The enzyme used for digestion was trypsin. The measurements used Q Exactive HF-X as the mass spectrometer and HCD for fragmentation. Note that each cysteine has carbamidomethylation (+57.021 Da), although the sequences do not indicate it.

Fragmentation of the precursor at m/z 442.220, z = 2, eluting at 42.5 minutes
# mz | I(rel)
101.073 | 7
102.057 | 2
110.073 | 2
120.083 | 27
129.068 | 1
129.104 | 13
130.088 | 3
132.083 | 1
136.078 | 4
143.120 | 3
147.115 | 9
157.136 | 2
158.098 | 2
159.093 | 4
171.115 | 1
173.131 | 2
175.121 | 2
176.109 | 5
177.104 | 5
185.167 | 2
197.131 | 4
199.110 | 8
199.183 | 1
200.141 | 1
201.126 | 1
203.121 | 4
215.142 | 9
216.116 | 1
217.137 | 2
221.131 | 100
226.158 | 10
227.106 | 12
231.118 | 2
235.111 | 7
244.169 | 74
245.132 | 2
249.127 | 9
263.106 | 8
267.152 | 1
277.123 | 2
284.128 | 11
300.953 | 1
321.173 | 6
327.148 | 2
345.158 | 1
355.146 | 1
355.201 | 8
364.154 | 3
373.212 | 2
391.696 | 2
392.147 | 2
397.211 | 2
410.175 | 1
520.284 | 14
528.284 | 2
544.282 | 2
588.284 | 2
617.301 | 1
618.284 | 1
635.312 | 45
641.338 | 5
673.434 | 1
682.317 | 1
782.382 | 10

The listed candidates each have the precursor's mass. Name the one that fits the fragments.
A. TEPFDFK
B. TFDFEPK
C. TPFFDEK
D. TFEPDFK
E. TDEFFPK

B; TFDFEPK. Counting the matched b and y ions gives 3 for A, 9 for B, 4 for C, 5 for D and 4 for E.

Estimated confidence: firm
Peak identities:
y1+ 147.12
y2+ 244.17
y3+ 373.21
y4+ 520.28
y5+ 635.31
y6+ 782.38
y6++ 391.70
b2+ 249.13
b3+ 364.15
y1-H2O+ 129.10
y1-NH3+ 130.09
y2-H2O+ 226.16
y3-H2O+ 355.20
y5-H2O+ 617.30
y5-NH3+ 618.28
b2-H2O+ 231.12
a2+ 221.13
int. EP-CO 199.11
int. EP 227.11
int. FD-CO 235.11
int. FD 263.11
int. FE 277.12
int. DFE 392.15
int. FDF 410.18
imm. E 102.06
imm. F 120.08